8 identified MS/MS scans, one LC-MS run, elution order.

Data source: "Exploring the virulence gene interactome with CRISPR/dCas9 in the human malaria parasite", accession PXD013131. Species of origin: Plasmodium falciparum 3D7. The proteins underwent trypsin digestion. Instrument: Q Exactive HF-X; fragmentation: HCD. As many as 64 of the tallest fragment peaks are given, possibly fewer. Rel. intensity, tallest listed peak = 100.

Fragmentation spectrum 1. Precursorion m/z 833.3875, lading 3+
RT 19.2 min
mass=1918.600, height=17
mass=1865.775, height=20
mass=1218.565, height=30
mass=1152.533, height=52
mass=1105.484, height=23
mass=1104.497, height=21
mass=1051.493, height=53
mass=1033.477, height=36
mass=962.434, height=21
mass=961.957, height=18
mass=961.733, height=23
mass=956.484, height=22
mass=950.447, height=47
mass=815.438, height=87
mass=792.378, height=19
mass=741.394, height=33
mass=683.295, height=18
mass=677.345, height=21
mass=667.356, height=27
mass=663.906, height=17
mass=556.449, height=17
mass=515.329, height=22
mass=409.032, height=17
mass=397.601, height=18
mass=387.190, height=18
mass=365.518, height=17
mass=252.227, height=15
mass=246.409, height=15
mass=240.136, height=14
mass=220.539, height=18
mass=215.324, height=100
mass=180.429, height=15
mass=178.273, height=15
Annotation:
677.345  y6
792.378  y7 +D
950.447  y9 +GT
1051.493  y10 +T
1152.533  y11 +T
387.190  b3 +KEE
962.434  b10
1033.477  b11 +A
1104.497  b12 +A
1218.565  b13 +N
240.136  b2-H2O
Sequence: KEEATASTSGAANQTTGTDADKTDK
Confidence in the match: 0.90
Formula: C98H164N30O46 | Precursor mass error: -0.4 ppm | Share of listed intensity explained: 37% | Cleavages seen: 10 of 24 | Protein match: Polyadenylate-binding protein (PF3D7_1224300, Q8I5H4) | Protein positions: 270-294

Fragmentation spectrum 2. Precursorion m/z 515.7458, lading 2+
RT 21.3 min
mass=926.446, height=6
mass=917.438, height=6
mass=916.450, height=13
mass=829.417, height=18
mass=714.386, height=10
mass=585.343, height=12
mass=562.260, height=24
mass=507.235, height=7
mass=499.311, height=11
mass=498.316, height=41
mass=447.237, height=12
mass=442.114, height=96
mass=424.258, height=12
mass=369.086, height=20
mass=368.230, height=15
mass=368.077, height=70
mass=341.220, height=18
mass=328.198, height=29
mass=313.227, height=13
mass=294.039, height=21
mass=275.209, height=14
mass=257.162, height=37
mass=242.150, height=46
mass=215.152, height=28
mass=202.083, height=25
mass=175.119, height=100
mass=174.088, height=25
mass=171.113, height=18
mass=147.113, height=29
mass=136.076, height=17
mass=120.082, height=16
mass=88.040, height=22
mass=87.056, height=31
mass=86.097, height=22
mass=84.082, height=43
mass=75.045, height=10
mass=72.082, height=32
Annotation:
147.113  y1 +K
275.209  y2 +K
585.343  y4 +YF
714.386  y5 +E
829.417  y6 +D
916.450  y7 +S
202.083  b2 +NS
87.056  a1
174.088  a2
507.235  p-NH3++
84.082  imm. K-NH3
88.040  imm. D
120.082  imm. F
136.076  imm. Y
Sequence: NSDEYFKK
Confidence in the match: 0.99
Formula: C46H67N11O16 | Precursor mass error: +0.3 ppm | Share of listed intensity explained: 29% | Cleavages seen: 6 of 7 | Protein match: V-type proton ATPase catalytic subunit A (vapA, Q76NM6) | Protein positions: 585-592

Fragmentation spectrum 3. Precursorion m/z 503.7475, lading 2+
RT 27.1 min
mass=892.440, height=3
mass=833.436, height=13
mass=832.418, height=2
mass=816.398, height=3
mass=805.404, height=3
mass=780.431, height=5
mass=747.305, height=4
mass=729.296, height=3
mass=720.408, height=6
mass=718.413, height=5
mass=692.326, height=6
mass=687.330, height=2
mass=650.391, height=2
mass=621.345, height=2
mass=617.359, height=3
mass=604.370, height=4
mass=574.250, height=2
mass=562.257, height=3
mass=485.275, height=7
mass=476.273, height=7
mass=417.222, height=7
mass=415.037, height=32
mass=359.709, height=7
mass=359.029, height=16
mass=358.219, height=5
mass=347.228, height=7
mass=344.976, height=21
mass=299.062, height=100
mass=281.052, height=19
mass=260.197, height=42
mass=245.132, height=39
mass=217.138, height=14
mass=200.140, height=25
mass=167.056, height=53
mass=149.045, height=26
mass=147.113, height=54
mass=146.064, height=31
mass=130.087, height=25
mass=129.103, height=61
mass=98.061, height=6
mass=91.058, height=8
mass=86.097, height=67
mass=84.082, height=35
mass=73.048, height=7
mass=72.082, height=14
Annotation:
147.113  y1 +K
260.197  y2 +I
347.228  y3 +S
476.273  y4 +E
604.370  y5 +K
718.413  y6 +N
359.709  y6++
833.436  y7 +D
417.222  y7++
747.305  b6
129.103  y1-H2O
130.087  y1-NH3
729.296  b6-H2O
146.064  a1
84.082  imm. K-NH3
86.097  imm. L/I
Sequence: [Acetyl]-MDNKESIK
Confidence in the match: 0.99
Formula: C41H71N11O16S | Precursor mass error: +0.3 ppm | Share of listed intensity explained: 46% | Cleavages seen: 7 of 7 | Protein match: 26S protease regulatory subunit 10B, putative (PF3D7_1306400, Q8IEQ1) | Protein positions: 1-8

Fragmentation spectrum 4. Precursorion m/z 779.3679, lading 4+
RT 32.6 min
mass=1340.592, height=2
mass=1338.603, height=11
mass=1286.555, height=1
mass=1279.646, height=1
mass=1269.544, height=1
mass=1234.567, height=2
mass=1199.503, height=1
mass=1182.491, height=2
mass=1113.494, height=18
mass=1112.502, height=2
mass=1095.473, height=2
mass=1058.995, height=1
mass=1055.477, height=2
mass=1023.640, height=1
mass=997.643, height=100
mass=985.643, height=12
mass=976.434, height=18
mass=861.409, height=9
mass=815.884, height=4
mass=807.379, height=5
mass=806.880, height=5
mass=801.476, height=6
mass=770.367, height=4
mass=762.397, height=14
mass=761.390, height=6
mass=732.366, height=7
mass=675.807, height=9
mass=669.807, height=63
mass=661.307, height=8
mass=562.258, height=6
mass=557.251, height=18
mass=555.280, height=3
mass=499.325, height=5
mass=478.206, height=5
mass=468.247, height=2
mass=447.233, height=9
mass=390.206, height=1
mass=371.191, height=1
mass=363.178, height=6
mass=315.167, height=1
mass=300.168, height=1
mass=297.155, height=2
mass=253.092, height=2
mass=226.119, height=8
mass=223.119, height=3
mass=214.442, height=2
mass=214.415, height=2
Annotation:
468.247  y4
555.280  y5 +S
770.367  y7 +NT
1055.477  y10 +GNN
1112.502  y11 +G
1286.555  y13 +SS
1234.567  b11
815.884  b15++
1058.995  b21++
1095.473  y11-NH3
1182.491  y12-NH3
1269.544  y13-NH3
806.880  b15-H2O++
807.379  b15-NH3++
Sequence: NSYNNRPSTSIHSATVVSSGGNNNTSSSFK
Confidence in the match: 0.90
Formula: C127H200N42O50 | Precursor mass error: +0.8 ppm | Share of listed intensity explained: 9% | Cleavages seen: 9 of 29 | Protein match: NTF2 domain-containing protein (PF3D7_1423700, Q8ILL5) | Protein positions: 1520-1549

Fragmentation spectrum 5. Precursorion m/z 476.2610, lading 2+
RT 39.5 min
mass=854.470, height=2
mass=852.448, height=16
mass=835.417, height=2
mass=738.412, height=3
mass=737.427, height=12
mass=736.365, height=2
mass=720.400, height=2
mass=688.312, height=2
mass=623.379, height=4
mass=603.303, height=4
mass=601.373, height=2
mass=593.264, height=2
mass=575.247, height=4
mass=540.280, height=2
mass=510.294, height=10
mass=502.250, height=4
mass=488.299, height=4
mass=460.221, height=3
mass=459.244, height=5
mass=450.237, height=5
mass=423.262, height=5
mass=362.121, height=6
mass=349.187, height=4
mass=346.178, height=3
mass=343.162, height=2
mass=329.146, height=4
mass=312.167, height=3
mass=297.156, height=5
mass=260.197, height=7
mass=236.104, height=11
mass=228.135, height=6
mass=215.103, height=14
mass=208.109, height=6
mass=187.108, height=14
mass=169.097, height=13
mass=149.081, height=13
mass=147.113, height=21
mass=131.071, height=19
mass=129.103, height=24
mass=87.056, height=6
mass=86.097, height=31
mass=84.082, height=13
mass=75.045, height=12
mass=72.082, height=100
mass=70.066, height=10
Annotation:
147.113  y1 +K
260.197  y2 +I
423.262  y3 +Y
510.294  y4 +S
623.379  y5 +L
737.427  y6 +N
852.448  y7 +D
215.103  b2 +VD
329.146  b3 +N
129.103  y1-H2O
720.400  y6-NH3
835.417  y7-NH3
187.108  a2
228.135  internal NL
343.162  internal DNL
72.082  imm. V
84.082  imm. K-NH3
86.097  imm. L/I
87.056  imm. N
Sequence: VDNLSYIK
Confidence in the match: 0.99
Formula: C43H70N10O14 | Precursor mass error: +0.2 ppm | Share of listed intensity explained: 67% | Cleavages seen: 7 of 7 | Protein match: Nucleoporin NUP116/NSP116, putative (PF3D7_1473700, Q8IKA0) | Protein positions: 698-705

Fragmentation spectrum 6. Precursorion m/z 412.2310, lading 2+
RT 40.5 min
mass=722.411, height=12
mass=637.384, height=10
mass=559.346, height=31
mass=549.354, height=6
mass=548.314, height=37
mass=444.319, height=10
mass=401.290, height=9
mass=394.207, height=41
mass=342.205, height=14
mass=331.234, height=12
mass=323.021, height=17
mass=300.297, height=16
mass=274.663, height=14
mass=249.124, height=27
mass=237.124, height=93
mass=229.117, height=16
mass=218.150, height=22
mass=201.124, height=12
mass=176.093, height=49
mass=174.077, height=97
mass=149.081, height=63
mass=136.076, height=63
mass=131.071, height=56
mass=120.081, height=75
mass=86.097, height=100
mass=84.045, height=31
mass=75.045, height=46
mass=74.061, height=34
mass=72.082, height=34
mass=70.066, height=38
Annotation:
218.150  y2 +AK
331.234  y3 +L
444.319  y4 +I
559.346  y5 +D
722.411  y6 +Y
201.124  y2-NH3
74.061  a1
237.124  a2
342.205  internal DIL
86.097  imm. L/I
136.076  imm. Y
Sequence: TYDILAK
Confidence in the match: 0.99
Formula: C38H62N8O12 | Precursor mass error: -1.5 ppm | Share of listed intensity explained: 37% | Cleavages seen: 5 of 6 | Protein match: Armadillo repeat protein (PF3D7_1456700, Q8IKR2) | Protein positions: 666-672

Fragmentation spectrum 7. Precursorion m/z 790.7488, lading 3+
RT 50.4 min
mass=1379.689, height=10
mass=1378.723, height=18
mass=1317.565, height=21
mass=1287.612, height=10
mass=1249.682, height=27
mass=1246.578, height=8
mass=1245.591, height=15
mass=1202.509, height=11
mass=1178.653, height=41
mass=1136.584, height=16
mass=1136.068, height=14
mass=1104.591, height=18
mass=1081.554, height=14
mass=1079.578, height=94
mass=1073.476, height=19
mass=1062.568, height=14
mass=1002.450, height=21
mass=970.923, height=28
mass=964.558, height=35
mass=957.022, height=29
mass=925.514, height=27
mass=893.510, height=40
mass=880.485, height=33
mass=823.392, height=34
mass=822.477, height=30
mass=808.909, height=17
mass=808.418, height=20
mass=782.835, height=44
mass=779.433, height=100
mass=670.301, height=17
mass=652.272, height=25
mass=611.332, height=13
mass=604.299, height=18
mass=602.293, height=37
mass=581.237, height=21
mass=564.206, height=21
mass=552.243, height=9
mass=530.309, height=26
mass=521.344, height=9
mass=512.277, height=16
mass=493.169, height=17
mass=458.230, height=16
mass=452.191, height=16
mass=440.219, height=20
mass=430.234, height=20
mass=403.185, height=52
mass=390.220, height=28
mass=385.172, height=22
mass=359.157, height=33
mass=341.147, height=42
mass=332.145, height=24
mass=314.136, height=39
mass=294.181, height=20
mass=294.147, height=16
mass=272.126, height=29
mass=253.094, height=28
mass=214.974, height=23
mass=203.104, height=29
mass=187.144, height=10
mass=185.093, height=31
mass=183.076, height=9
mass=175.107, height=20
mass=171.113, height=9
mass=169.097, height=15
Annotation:
294.147  y2 +M[Oxidation]K
823.392  y8
808.418  y15++
957.022  y18++ +IAI
1136.068  y22++
272.126  b3 +VGD
359.157  b4 +S
458.230  b5 +V
341.147  b4-H2O
440.219  b5-H2O
430.234  a5
Sequence: VGDSVIAIHGIKEEVSGGTNLM[Oxidation]K
Confidence in the match: 0.90
Formula: C101H172N28O35S | Precursor mass error: -0.6 ppm | Share of listed intensity explained: 17% | Cleavages seen: 7 of 22 | Protein match: Pyruvate kinase (PF3D7_0626800, C6KTA4) | Protein positions: 484-506

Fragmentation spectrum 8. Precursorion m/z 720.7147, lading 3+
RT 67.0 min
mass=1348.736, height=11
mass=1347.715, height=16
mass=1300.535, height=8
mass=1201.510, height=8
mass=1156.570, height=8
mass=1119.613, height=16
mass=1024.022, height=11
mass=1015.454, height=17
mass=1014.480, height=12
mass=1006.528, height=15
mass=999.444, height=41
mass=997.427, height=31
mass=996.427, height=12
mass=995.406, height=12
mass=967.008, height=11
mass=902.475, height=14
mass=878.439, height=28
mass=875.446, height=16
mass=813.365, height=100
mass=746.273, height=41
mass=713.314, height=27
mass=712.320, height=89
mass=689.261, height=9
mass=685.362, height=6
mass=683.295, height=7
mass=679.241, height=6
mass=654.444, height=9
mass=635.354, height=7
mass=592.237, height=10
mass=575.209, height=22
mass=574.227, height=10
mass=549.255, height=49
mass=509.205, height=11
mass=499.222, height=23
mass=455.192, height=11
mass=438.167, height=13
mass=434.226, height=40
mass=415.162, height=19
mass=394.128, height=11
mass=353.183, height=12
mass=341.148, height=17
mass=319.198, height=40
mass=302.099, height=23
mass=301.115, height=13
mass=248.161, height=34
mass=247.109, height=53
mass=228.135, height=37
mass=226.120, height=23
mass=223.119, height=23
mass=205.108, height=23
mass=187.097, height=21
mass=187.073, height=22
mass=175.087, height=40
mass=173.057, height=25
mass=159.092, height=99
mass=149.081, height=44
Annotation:
635.354  y5
878.439  y7 +NE
1006.528  y8 +K
1119.613  y9 +L
1347.715  y11 +DI
902.475  y15++
967.008  y16++ +E
1024.022  y17++ +N
228.135  b2 +IN
683.295  b6-NH3
Sequence: INETQNIDILKNEFNNIK
Confidence in the match: 0.90
Formula: C94H154N26O32 | Precursor mass error: +0.0 ppm | Share of listed intensity explained: 12% | Cleavages seen: 8 of 17